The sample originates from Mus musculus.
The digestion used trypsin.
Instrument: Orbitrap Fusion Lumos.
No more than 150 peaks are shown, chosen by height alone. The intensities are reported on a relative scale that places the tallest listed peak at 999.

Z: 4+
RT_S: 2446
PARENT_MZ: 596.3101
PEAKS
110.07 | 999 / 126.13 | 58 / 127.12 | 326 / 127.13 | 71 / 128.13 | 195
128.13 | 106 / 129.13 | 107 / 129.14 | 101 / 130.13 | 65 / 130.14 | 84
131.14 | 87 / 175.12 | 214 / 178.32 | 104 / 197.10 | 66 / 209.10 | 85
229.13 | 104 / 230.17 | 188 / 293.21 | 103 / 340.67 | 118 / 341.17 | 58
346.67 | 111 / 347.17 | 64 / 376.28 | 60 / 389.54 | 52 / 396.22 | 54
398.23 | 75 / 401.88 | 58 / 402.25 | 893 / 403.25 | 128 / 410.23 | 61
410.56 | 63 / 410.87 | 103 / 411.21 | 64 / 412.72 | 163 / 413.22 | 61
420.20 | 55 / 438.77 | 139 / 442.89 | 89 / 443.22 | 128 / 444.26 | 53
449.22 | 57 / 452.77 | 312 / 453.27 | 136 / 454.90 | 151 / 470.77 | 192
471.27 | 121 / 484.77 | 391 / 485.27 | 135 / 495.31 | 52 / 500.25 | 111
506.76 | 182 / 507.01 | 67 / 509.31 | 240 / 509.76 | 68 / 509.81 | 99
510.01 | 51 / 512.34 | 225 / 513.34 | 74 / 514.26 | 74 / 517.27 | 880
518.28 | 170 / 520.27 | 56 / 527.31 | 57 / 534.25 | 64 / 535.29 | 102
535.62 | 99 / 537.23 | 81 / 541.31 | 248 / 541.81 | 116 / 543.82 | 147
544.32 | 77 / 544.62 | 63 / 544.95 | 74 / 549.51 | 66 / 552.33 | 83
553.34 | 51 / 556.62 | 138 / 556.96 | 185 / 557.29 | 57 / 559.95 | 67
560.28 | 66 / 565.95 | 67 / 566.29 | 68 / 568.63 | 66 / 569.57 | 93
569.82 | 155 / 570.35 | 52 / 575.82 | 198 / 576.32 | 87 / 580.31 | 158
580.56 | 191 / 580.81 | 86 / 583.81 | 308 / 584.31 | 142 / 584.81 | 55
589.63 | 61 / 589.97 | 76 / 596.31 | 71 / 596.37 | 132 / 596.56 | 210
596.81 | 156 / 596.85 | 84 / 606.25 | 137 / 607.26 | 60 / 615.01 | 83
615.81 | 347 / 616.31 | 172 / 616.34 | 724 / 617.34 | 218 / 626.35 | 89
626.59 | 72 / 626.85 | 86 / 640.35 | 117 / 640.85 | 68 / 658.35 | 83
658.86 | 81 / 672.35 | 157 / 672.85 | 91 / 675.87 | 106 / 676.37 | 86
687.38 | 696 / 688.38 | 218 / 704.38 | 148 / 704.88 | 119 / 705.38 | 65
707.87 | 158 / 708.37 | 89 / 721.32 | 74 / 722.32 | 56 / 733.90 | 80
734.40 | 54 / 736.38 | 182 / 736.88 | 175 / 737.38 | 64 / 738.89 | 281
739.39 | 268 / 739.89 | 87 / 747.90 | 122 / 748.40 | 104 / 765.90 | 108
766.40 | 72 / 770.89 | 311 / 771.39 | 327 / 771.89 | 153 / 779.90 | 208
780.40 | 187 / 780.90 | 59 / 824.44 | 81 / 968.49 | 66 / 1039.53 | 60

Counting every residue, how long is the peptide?
Peptide length = 20 residues.

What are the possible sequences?
[TMT6plex]-RINM[Oxidation]AHLC[Methylthio]IAGSHAVN[Deamidated]GVAR
Confidence: very high

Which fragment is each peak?
y1 175.12, y4 402.25, y5 517.27, y6 616.34, y7 687.38, y8 824.44, y8(2+) 412.72, y10 968.49, y11 1039.53, y11(2+) 520.27, b6(2+) 484.77, b7(2+) 541.31, b8(2+) 615.81, b8(3+) 410.87, b9(2+) 672.35, b10(2+) 707.87, b11(2+) 736.38, b12(2+) 779.90, b13(3+) 565.95, b14(3+) 589.63, y2-NH3 229.13, y5-NH3 500.25, b12-H2O(2+) 770.89, prec-CH4SO(4+) 580.31, prec(4+) 596.31, int(AH) 209.10, immonium H 110.07, intact tag 230.17, reporter ion 126.13, reporter ion 127.12, reporter ion 127.13, reporter ion 128.13, reporter ion 128.13, reporter ion 129.13, reporter ion 129.14, reporter ion 130.13, reporter ion 130.14, reporter ion 131.14, y4 isotope 403.25, b8(3+) isotope 411.21, y8(2+) isotope 413.22, b6(2+) isotope 485.27, y5 isotope 518.28, b7(2+) isotope 541.81, b13(3+) isotope 566.29, prec-CH4SO(4+) isotope 580.56, prec-CH4SO(4+) 2nd isotope 580.81, b14(3+) isotope 589.97, b8(2+) isotope 616.31, y6 isotope 617.34, b9(2+) isotope 672.85, y7 isotope 688.38, b10(2+) isotope 708.37, b11(2+) isotope 736.88, b11(2+) 2nd isotope 737.38, b12-H2O(2+) isotope 771.39, b12-H2O(2+) 2nd isotope 771.89, b12(2+) isotope 780.40, b12(2+) 2nd isotope 780.90

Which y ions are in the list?
y1, y4, y5, y6, y7, y8, y10 and y11.

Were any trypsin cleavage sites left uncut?
1 found, after R1.